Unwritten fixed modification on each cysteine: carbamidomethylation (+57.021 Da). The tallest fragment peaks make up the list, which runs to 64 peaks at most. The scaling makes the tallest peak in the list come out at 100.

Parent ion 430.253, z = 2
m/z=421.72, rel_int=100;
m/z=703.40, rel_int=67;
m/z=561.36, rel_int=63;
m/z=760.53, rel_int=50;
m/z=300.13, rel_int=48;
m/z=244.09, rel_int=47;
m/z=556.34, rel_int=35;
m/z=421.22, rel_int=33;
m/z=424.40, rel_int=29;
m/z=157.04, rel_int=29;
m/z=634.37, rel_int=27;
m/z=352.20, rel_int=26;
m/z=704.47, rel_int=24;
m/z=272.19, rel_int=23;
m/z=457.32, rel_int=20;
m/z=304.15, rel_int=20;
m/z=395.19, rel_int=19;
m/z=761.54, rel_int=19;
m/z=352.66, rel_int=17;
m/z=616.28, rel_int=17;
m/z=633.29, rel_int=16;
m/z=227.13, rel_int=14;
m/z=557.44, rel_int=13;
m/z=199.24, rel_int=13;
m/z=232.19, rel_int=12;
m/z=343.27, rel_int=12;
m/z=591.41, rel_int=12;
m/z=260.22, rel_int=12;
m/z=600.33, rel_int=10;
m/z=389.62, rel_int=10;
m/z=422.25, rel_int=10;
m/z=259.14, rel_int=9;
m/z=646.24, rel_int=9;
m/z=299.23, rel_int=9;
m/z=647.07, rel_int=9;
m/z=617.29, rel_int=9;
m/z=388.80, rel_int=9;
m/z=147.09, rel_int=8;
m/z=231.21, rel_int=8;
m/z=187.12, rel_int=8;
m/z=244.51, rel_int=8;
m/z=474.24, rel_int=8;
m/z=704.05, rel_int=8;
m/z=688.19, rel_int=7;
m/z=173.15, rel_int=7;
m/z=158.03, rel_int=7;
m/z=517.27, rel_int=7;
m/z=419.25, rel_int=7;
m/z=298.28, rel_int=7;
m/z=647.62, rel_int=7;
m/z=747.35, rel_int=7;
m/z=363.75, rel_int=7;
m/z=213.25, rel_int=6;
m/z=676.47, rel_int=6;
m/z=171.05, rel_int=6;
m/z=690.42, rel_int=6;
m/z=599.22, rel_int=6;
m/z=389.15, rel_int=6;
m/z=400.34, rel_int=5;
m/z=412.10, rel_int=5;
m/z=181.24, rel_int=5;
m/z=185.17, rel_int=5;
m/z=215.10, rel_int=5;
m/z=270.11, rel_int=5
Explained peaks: {"y1": 147.09, "y2": 244.09, "y3": 343.27, "y4": 457.32, "y5": 556.34, "y6": 703.40, "y6^2": 352.20, "y7": 760.53, "b2": 157.04, "b3": 304.15, "b5": 517.27, "b6": 616.28, "y2-NH3": 227.13, "b6-NH3": 599.22, "p-H2O^2": 421.72, "y5+i": 557.44, "b6+i": 617.29, "y7+i": 761.54}
Sequence: VGFVNVPK
Confidence in the match: firm
Modified residues: none | Cleavages seen: 7 of 7 | Protein: Enoyl reductase (ER) domain-containing protein (AB1Y20_017177, A0AB34ICU7) | Taxon: Prymnesium parvum | Precursor neutral mass: 858.491 Da | Order taken from the database: none

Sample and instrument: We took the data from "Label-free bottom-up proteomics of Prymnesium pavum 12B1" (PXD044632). The sample analysed here came from Prymnesium parvum. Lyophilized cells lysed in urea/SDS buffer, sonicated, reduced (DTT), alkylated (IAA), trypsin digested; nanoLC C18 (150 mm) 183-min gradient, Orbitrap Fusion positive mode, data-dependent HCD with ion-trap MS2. Conditions of this sample: strain: 12B1; material: lyophilized cell pellet; extract: tryptic peptides (urea/SDS lysate). Digestion was done with trypsin. The instrument was Orbitrap Fusion, and the fragmentation method was CID. Fragments were measured at unit resolution, so match them within 0.5 m/z.